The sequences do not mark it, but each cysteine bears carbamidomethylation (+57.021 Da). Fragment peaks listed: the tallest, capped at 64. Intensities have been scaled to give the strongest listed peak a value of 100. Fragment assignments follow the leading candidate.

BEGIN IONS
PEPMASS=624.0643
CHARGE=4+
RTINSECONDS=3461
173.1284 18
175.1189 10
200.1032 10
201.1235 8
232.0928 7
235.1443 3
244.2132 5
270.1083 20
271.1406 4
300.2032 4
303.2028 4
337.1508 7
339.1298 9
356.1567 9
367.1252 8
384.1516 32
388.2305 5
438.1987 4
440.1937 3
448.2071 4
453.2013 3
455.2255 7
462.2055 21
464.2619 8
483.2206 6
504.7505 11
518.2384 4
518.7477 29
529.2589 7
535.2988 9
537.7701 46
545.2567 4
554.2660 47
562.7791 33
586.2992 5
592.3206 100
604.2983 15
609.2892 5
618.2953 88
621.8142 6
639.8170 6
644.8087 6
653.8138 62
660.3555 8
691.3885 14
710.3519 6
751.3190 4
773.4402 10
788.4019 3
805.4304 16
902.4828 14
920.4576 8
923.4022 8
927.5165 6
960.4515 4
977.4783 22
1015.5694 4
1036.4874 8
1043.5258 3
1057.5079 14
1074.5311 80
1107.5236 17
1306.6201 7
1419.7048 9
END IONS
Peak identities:
175.1189,y1 +R
388.2305,y3 +NV
535.2988,y4 +F
592.3206,y5 +G
691.3885,y6 +V
805.4304,y7 +N
920.4576,y8 +D
977.4783,y9 +G
1074.5311,y10 +P
537.7701,y10++
201.1235,b2 +SI
751.3190,b6
923.4022,b8 +TA
462.2055,b8++
1036.4874,b9 +L
518.7477,b9++
1107.5236,b10 +A
554.2660,b10++
618.2953,b11++ +Q
1306.6201,b12 +A
653.8138,b12++
1419.7048,b13 +I
710.3519,b13++
788.4019,y7-NH3
960.4515,y9-NH3
1057.5079,y10-NH3
529.2589,y10-NH3++
453.2013,b8-H2O++
1043.5258,b10-CH4SO
545.2567,b10-H2O++
609.2892,b11-H2O++
644.8087,b12-H2O++
173.1284,a2
200.1032,internal AQ
270.1083,internal PGD
271.1406,internal AQA
384.1516,internal PGDN
483.2206,internal PGDNV
What it could be:
* SIEM[Oxidation]HHTALAQAIPGDNVGFNVR | 0.99
Error: +2.0 ppm | Explained intensity: 79% | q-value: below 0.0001 | Protein: Elongation factor 1-alpha (EHI_011210, P31018) | Location: 277-299 | Protein's organism: Entamoeba histolytica | Neutral mass: 2492.228 Da | Residues the ladder does not order: S1-I2, E3-H6, T7-A8, N21-V22

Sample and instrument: The sample originates from Entamoeba histolytica HM-1:IMSS. Sample conditions: strain: HM-1:IMSS; material: trophozoites; genotype: HA-EhRacM overexpression; treatment: DSP crosslinking; medium: BIS medium; extract: anti-HA co-immunoprecipitation eluate. The proteins had been digested by trypsin. Instrument for these spectra: Orbitrap Fusion Lumos.